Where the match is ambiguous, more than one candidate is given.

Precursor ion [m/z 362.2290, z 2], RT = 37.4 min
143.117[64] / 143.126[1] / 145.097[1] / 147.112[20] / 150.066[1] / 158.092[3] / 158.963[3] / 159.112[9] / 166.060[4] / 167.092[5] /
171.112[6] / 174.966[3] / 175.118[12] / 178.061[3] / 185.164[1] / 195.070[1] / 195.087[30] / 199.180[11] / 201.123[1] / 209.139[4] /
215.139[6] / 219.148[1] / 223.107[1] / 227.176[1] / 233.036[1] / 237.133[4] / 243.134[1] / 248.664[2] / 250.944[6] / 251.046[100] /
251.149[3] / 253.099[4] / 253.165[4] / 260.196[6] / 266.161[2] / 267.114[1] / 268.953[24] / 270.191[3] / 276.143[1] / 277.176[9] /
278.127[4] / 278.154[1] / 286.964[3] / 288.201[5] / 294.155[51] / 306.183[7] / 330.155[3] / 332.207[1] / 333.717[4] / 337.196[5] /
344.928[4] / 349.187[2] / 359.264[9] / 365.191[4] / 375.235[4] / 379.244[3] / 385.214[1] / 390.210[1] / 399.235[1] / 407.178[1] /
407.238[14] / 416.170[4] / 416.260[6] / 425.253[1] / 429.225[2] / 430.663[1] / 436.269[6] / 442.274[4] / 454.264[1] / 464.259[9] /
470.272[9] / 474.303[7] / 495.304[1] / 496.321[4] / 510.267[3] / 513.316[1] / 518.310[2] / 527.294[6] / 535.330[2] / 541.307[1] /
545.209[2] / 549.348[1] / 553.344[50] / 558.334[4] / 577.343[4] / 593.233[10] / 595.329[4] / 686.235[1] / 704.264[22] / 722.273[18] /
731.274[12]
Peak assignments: 147.112 (y1+ +K); 260.196 (y2+ +I); 359.264 (y3+ +V); 496.321 (y4+ +H); 248.664 (y4++); 553.344 (y5+ +G); 277.176 (y5++); 333.717 (y6++ +I); 171.112 (b2+ +GI); 365.191 (b4+ +GH); 464.259 (b5+ +V); 577.343 (b6+ +I); 143.117 (a2+); 337.196 (a4+); 549.348 (a6+); 294.155 (internal GHV); 407.238 (internal IGHV)
Leading candidate: GIGHVIK
Match confidence: very high
Modifications: none
Molecular formula: C33H58N10O8
Calculated monoisotopic mass: 722.4439 Da
Error: -0.6 ppm
Explained intensity: 38%
Protein match: Regulator of nonsense transcripts 1 (Upf1, A0A0U1RS25)
Precursor neutral mass: 722.443 Da
Order taken from the database: none

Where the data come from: Sample species: Rattus norvegicus. Sample details: material: beta cell line (insulinoma cells); extract: anti-FLAG co-immunoprecipitate, on-bead tryptic digest. Proteolytic enzyme: trypsin. Measured on Q Exactive (HCD).